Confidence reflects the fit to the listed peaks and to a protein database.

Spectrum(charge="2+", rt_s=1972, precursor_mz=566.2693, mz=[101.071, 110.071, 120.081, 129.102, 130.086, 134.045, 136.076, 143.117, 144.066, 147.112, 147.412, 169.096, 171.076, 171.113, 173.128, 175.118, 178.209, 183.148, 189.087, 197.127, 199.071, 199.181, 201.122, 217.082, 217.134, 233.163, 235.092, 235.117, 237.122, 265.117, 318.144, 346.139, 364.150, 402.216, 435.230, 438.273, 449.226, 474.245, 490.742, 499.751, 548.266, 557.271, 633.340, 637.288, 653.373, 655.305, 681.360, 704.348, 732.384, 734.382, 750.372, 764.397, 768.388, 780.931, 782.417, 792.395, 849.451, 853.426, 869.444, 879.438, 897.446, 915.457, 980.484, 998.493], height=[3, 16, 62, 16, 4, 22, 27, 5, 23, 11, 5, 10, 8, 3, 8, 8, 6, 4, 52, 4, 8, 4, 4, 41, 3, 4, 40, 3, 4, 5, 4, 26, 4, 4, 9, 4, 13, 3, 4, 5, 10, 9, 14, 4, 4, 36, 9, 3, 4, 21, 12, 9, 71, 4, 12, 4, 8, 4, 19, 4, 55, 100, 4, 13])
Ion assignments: 134.045 y1, 235.092 y2, 655.305 y5, 768.388 y6, 915.457 y7, 217.082 b2, 364.150 b3, 633.340 b5, 734.382 b6, 897.446 b7, 449.226 b7++, 998.493 b8, 499.751 b8++, 637.288 y5-H2O, 750.372 y6-H2O, 199.071 b2-H2O, 346.139 b3-H2O, 879.438 b7-H2O, 980.484 b8-H2O, 490.742 b8-H2O++, 189.087 a2, 869.444 a7, 237.122 TY-CO internal, 265.117 TY internal, 120.081 imm F, 136.076 imm Y
ID: DTFLRTYTD
Est. probability: 0.99
Mods: none | Elemental formula: C50H74N12O18 | Theoretical neutral mass: 1130.5244 Da | Precursor error: -0.3 ppm | Cleavage: one end was not made by the enzyme

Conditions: Conditions of this sample: run type: standard; material: synthetic tryptic peptide pool. Recorded with HCD fragmentation (instrument: Orbitrap Fusion ETD). Sample: chemically synthesised peptides.